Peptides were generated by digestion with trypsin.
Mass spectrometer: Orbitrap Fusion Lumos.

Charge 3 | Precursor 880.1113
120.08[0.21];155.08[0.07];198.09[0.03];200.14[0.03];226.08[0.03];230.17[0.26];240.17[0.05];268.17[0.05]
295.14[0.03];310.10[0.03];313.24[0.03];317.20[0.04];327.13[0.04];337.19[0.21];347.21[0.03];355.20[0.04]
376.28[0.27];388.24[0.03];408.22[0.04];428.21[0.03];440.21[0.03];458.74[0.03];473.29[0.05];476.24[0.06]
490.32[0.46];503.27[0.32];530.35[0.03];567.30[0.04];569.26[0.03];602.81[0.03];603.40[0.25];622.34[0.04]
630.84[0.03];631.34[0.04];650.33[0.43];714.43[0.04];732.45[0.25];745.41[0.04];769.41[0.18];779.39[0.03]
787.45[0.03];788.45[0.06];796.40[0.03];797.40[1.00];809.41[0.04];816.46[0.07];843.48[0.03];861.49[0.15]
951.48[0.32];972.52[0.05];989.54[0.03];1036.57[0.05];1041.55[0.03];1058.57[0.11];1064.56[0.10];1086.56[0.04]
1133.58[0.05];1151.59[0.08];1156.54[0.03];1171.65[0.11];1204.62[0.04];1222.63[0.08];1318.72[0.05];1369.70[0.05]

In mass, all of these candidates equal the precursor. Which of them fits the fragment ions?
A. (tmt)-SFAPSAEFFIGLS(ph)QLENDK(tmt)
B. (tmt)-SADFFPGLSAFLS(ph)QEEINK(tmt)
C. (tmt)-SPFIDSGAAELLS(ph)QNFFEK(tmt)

Choose B, (tmt)-SADFFPGLSAFLS(ph)QEEINK(tmt).

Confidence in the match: 99%
Interpreted peaks: 120.08 (imm. F); 155.08 (internal-PG); 230.17 (intact tag); 268.17 (internal-PGL); 317.20 (b1); 355.20 (internal-PGLS); 376.28 (y1); 388.24 (b2); 473.29 (y2-NH3); 490.32 (y2); 503.27 (b3); 603.40 (y3); 622.34 (a4); 650.33 (b4); 714.43 (y4-H2O); 732.45 (y4); 769.41 (a5); 779.39 (b5-H2O); 797.40 (b5); 843.48 (y5-H2O); 861.49 (y5); 951.48 (b7); 972.52 (y6-NH3); 989.54 (y6); 1036.57 (a8); 1058.57 (y7-H3PO4); 1064.56 (b8); 1133.58 (b9-H2O); 1151.59 (b9); 1156.54 (y7); 1171.65 (y8-H3PO4); 1204.62 (b10-H2O); 1222.63 (b10); 1318.72 (y9-H3PO4); 1369.70 (b11)